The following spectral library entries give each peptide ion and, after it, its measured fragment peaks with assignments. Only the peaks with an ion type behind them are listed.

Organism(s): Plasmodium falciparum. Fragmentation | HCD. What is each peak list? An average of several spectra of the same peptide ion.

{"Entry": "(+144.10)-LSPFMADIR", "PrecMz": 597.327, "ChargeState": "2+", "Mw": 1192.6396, "mz": [145.108, 157.097, 157.109, 158.092, 167.081, 175.119, 185.092, 217.134, 230.198, 245.128, 258.193, 270.193, 271.177, 288.203, 318.112, 332.161, 345.226, 376.170, 474.268, 561.353, 562.234, 588.323, 589.348, 605.307, 692.392, 720.389, 752.376, 791.425, 849.429, 888.438, 906.453, 936.462], "intensity": [23, 2, 2, 6, 2, 34, 2, 4, 7, 5, 9, 2, 10, 100, 2, 3, 6, 2, 2, 4, 8, 2, 10, 4, 2, 4, 4, 2, 23, 2, 16, 24], "ann": ["intact tag", "internal SP-CO", "y1-H2O", "y1-NH3", "internal SP-H2O", "y1", "internal SP", "internal PF-CO", "a1", "internal PF", "b1", "y2-H2O", "y2-NH3", "y2", "internal MAD", "internal SPF", "b2", "internal PFM", "y4", "a4", "internal PFMAD", "p-H2O++", "b4", "y5", "a5", "b5", "y6", "b6", "y7", "b7-H2O", "b7", "y8"]}
Assignment confidence: firm

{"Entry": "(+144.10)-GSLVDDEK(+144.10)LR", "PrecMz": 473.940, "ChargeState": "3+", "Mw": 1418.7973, "mz": [145.109, 158.093, 173.129, 175.120, 201.124, 202.130, 261.169, 280.705, 288.204, 289.164, 336.221, 345.226, 374.254, 384.238, 394.228, 402.249, 402.740, 460.253, 467.938, 501.318, 509.789, 517.273, 560.402, 566.331, 566.807, 609.848, 616.345, 632.302, 689.445, 731.372, 804.473, 919.501, 1018.570], "intensity": [16, 9, 10, 58, 9, 8, 6, 17, 8, 20, 18, 100, 25, 9, 6, 68, 68, 6, 7, 18, 11, 6, 7, 11, 15, 11, 34, 6, 9, 27, 10, 23, 11], "ann": ["intact tag", "y1-NH3", "internal SL-CO", "y1", "internal SL", "b1", "a2", "y3++", "y2", "b2", "y4-H2O++", "y4++", "a3", "b3-H2O", "y5-NH3++", "b3", "y5++", "y6++", "p-H2O+++", "b4", "y7++", "internal DEK(+144.10)", "y3", "y8++", "b8++", "y9++", "b5", "internal DDEK(+144.10)", "y4", "b6", "y5", "y6", "y7"]}
Assignment confidence: firm

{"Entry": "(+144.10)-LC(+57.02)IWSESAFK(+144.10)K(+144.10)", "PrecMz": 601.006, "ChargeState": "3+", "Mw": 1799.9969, "mz": [145.109, 159.092, 291.215, 355.744, 391.262, 434.778, 499.300, 503.314, 531.308, 542.816, 563.411, 595.002, 595.336, 627.346, 635.855, 692.399, 692.896, 710.480, 717.388, 772.412, 772.912, 781.515, 868.549, 1084.621], "intensity": [33, 10, 100, 18, 14, 54, 10, 13, 40, 53, 48, 17, 20, 15, 70, 19, 19, 29, 10, 26, 29, 19, 24, 9], "ann": ["intact tag", "W immonium", "y1", "y3++", "y4++", "y5++", "y6++", "a3", "b3", "y7++", "y2", "p-H2O+++", "p-NH3+++", "y8-NH3++", "y8++", "y9++", "y9++ 13C", "y3", "b4", "y10++", "y10++ 13C", "y4", "y5", "y7"]}
Assignment confidence: firm